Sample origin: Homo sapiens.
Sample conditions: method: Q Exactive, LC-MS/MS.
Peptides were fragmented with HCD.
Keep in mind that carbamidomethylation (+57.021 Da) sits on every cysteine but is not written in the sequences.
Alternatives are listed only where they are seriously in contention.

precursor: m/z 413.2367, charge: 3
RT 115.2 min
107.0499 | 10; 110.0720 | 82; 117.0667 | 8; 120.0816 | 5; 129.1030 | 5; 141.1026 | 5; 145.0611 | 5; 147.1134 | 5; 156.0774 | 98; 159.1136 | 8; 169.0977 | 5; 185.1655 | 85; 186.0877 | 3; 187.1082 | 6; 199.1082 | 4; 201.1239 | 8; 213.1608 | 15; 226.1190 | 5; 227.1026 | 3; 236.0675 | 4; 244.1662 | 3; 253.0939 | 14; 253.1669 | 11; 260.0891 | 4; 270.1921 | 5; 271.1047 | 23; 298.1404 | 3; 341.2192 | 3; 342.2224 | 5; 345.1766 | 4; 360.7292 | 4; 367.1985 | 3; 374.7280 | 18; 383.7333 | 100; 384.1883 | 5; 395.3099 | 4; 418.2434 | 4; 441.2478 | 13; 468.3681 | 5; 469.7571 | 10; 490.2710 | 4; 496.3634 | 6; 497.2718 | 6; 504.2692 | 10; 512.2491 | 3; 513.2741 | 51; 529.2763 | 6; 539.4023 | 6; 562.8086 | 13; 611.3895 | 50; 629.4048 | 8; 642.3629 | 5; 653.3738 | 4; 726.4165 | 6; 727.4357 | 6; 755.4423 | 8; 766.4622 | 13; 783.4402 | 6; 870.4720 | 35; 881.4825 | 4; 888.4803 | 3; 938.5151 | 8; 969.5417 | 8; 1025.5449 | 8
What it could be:
* IVSGN[+0.9840]LRILDH [99%]
PTMs: deamidation on N5; Calculated mass: 1236.6826 Da; Precursor error: +4.5 ppm; Share of listed intensity explained: 71%; Bond coverage: 10 of 10; From protein: UTP--glucose-1-phosphate uridylyltransferase (UGP2, Q16851); Location: 498-508; Species: Homo sapiens; Measured neutral mass: 1236.688 Da; Order not shown by the fragments: none
Fragment matches:
107.0499 | 10 <none>; 110.0720 | 82 <imm H>; 117.0667 | 8 <SG-CO internal>; 120.0816 | 5 <none>; 129.1030 | 5 <none>; 141.1026 | 5 <none>; 145.0611 | 5 <SG internal>; 147.1134 | 5 <none>; 156.0774 | 98 <y1>; 159.1136 | 8 <VS-CO internal>; 169.0977 | 5 <VS-H2O internal>; 185.1655 | 85 <a2>; 186.0877 | 3 <none>; 187.1082 | 6 <VS internal>; 199.1082 | 4 <none>; 201.1239 | 8 <none>; 213.1608 | 15 <b2>; 226.1190 | 5 <none>; 227.1026 | 3 <none>; 236.0675 | 4 <none>; 244.1662 | 3 <none>; 253.0939 | 14 <y2-H2O>; 253.1669 | 11 <none>; 260.0891 | 4 <SGN[+0.9840] internal>; 270.1921 | 5 <LR internal>; 271.1047 | 23 <y2>; 298.1404 | 3 <none>; 341.2192 | 3 <none>; 342.2224 | 5 <none>; 345.1766 | 4 <none>; 360.7292 | 4 <none>; 367.1985 | 3 <none>; 374.7280 | 18 <y6-H2O 2+>; 383.7333 | 100 <y6 2+>; 384.1883 | 5 <y3>; 395.3099 | 4 <none>; 418.2434 | 4 <none>; 441.2478 | 13 <y7 2+>; 468.3681 | 5 <none>; 469.7571 | 10 <y8 2+>; 490.2710 | 4 <none>; 496.3634 | 6 <LRIL internal>; 497.2718 | 6 <y4>; 504.2692 | 10 <y9-H2O 2+>; 512.2491 | 3 <none>; 513.2741 | 51 <y9 2+>; 529.2763 | 6 <none>; 539.4023 | 6 <none>; 562.8086 | 13 <y10 2+>; 611.3895 | 50 <none>; 629.4048 | 8 <none>; 642.3629 | 5 <none>; 653.3738 | 4 <y5>; 726.4165 | 6 <none>; 727.4357 | 6 <none>; 755.4423 | 8 <none>; 766.4622 | 13 <y6>; 783.4402 | 6 <none>; 870.4720 | 35 <none>; 881.4825 | 4 <y7>; 888.4803 | 3 <none>; 938.5151 | 8 <y8>; 969.5417 | 8 <none>; 1025.5449 | 8 <y9>